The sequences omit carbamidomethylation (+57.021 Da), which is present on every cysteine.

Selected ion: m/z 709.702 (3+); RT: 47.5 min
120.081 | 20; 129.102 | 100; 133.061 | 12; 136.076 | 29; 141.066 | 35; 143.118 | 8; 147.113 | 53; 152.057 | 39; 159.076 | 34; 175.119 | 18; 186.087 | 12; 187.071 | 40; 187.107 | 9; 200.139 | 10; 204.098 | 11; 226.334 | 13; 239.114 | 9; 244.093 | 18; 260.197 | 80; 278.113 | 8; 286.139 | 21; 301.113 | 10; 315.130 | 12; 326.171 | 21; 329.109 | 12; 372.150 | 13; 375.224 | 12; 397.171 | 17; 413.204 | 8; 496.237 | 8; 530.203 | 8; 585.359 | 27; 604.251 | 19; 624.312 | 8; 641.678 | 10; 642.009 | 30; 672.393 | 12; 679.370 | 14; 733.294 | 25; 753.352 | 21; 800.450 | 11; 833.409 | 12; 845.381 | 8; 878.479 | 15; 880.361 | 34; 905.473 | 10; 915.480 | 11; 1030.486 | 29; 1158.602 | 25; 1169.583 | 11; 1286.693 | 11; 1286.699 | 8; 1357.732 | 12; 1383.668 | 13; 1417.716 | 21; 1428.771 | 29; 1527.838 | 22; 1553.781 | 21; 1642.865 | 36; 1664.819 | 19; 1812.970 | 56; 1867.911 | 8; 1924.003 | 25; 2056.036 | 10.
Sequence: ADQGLDVAAKKDDQSPLDIK (very strong)
PTMs: none; Calculated monoisotopic mass: 2126.0855 Da; Share of listed intensity explained: 57%; Bond coverage: 16 of 19; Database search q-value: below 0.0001; From protein: Microtubule-associated protein 2 (Map2, P15146); Position in protein: 1037-1056; Order not fixed by the main ion series: A1-D2, K11-D12, P16-L17
Marked peaks: 147.11 -> y1, 260.20 -> y2, 375.22 -> y3, 585.36 -> y5, 672.39 -> y6, 800.45 -> y7, 915.48 -> y8, 1158.60 -> y10, 1286.69 -> y11, 1357.73 -> y12, 679.37 -> y12^2+, 1428.77 -> y13, 1527.84 -> y14, 1642.87 -> y15, 878.48 -> y16^2+, 1812.97 -> y17, 187.07 -> b2, 315.13 -> b3, 372.15 -> b4, 1867.91 -> b18, 129.10 -> y1-18, 1924.00 -> y18-17, 159.08 -> a2, 186.09 -> internal QG, 200.14 -> internal AK, 244.09 -> internal DQ, 286.14 -> internal GLD, 301.11 -> internal DQG, 326.17 -> internal PLD, 413.20 -> internal SPLD

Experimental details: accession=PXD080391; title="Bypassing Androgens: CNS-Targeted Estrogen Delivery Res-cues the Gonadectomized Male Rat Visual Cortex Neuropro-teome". Taxon: Rattus norvegicus. Recorded for this sample: strain: Brown Norway; material: visual cortex. Proteins were proteolysed with trypsin. Instrument of acquisition: Orbitrap Exploris 480.